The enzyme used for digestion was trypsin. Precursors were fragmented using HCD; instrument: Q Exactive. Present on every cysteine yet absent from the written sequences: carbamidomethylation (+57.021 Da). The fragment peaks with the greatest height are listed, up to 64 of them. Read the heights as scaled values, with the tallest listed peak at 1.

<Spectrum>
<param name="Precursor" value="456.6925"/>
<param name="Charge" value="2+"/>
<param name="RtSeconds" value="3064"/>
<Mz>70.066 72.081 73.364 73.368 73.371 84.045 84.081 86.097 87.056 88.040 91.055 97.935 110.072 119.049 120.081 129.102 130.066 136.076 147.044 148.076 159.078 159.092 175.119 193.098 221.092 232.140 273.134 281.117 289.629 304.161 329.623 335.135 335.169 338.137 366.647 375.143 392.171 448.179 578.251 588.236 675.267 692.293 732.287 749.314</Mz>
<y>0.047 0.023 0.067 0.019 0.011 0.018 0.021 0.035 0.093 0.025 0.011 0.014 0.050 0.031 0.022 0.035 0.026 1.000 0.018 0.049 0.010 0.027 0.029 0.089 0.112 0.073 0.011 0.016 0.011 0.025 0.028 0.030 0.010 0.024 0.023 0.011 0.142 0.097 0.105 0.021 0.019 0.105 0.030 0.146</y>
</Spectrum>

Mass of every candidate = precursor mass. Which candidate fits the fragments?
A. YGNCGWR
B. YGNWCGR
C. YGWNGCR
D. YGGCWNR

B - YGNWCGR.

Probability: 99%
Peak assignments: 87.056 imm N, 136.076 imm Y, 159.092 imm W, 175.119 y1, 193.098 a2, 221.092 b2, 232.140 y2, 281.117 y4-17^2, 289.629 y4^2, 335.135 b3, 338.137 y5-17^2, 366.647 y6-17^2, 375.143 y3-17, 392.171 y3, 448.179 prec-17^2, 578.251 y4, 675.267 y5-17, 692.293 y5, 732.287 y6-17, 749.314 y6